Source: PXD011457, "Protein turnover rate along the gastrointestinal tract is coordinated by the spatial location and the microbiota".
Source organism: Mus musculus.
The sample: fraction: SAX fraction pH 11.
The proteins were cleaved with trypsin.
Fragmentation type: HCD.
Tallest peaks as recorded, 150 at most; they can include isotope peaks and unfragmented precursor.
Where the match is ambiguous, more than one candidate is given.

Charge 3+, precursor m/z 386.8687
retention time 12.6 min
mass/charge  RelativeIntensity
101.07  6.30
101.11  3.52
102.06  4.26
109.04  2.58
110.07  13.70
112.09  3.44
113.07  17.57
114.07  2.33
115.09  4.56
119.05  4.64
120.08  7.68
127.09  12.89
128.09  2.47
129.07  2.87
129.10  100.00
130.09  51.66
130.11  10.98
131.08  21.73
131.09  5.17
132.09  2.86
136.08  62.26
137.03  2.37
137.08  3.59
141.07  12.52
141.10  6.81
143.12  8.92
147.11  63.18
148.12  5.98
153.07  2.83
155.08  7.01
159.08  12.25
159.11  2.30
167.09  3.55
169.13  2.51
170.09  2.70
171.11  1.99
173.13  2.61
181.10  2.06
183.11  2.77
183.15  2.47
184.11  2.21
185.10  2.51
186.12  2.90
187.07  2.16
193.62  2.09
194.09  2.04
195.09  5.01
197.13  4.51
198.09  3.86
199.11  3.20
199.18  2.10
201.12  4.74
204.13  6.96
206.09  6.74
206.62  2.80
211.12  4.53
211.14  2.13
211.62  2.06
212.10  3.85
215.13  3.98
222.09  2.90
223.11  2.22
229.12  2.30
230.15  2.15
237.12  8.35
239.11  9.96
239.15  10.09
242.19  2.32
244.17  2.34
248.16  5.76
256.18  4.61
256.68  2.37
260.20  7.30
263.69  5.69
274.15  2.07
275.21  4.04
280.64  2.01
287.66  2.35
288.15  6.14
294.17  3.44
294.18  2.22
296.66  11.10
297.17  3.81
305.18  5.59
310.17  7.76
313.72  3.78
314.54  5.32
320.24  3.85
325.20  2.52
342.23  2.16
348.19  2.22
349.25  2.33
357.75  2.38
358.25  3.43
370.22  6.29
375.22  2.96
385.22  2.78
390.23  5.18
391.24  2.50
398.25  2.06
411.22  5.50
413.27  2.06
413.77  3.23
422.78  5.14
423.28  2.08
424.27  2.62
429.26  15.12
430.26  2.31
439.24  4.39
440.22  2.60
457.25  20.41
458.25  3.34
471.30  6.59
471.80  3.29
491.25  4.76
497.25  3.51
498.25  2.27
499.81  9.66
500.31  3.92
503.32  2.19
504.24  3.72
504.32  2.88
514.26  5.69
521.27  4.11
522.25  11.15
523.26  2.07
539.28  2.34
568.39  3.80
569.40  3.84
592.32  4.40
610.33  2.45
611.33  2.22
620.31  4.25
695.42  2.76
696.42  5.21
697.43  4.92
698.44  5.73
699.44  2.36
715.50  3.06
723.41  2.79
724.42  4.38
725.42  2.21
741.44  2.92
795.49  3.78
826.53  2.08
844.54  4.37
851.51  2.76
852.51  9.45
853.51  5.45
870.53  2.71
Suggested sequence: VRNSYQTYK [0.99]
Mods: none
Formula: C51H79N15O16
Mass error: +1.2 ppm
Cleavages seen: 7 of 8
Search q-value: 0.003
Protein: Tetratricopeptide repeat protein 39A (Ttc39a, A2ACP1)
Order taken from the database: V1-R2
Peak annotations: imm. Q (101.07) | imm. K (101.11) | imm. R-NH3 (112.09) | b(2)-NH3++ (120.08) | y(1)-H2O (129.10) | y(1)-NH3 (130.09) | y(1)-H2O M+1 (130.11) | y(1)-NH3 M+1 (131.09) | imm. Y (136.08) | imm. Y M+1 (137.08) | y(1) (147.11) | y(1) M+1 (148.12) | b(2)-NH3 (239.15) | b(2) (256.18) | y(2) (310.17) | a(3) (342.23) | b(3) (370.22) | y(3) (411.22) | a(4) (429.26) | a(4) M+1 (430.26) | b(4)-H2O (439.24) | b(4)-NH3 (440.22) | b(4) (457.25) | b(4) M+1 (458.25) | y(4)-H2O (521.27) | y(4)-NH3 (522.25) | y(4)-NH3 M+1 (523.26) | y(4) (539.28) | a(5) (592.32) | b(5) (620.31)